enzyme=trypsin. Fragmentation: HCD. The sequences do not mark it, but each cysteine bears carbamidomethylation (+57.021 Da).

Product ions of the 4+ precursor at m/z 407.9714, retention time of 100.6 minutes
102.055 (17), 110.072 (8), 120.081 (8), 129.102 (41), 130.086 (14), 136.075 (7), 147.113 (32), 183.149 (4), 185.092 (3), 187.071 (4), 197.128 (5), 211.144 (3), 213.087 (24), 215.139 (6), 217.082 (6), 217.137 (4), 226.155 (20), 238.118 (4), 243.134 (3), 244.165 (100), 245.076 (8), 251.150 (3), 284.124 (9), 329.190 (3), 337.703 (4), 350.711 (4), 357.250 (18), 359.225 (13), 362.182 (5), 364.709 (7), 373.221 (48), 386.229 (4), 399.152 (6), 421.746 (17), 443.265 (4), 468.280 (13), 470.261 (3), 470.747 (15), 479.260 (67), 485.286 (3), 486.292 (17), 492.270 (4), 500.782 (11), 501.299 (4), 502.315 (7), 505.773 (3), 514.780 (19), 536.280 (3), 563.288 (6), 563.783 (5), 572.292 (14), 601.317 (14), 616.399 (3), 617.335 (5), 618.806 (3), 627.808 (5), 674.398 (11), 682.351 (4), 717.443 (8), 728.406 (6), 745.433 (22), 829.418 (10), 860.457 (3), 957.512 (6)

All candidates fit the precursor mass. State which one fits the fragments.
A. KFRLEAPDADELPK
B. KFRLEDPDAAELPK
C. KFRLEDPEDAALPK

A (KFRLEAPDADELPK). For the b and y ions, the match counts are 14 for A, 7 for B and 5 for C.

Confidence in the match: very strong, 99%
Matched peaks: 147.113 -> y1; 244.165 -> y2; 357.250 -> y3; 486.292 -> y4; 601.317 -> y5; 674.398 -> b5; 337.703 -> b5^2+; 745.433 -> b6; 373.221 -> b6^2+; 421.746 -> b7^2+; 957.512 -> b8; 479.260 -> b8^2+; 514.780 -> b9^2+; 572.292 -> b10^2+; 129.102 -> y1-18; 130.086 -> y1-17; 226.155 -> y2-18; 468.280 -> y4-18; 329.190 -> b5-17^2+; 728.406 -> b6-17; 364.709 -> b6-17^2+; 470.747 -> b8-17^2+; 505.773 -> b9-18^2+; 563.288 -> b10-18^2+; 563.783 -> b10-17^2+; 627.808 -> b11-18^2+; 717.443 -> a6; 183.149 -> internal LP-28; 185.092 -> internal PD-28; 187.071 -> internal DA; 211.144 -> internal LP; 213.087 -> internal PD; 215.139 -> internal LE-28; 217.082 -> internal DE-28; 243.134 -> internal LE; 245.076 -> internal DE; 284.124 -> internal APD; 399.152 -> internal PDAD; 102.055 -> imm(E); 120.081 -> imm(F)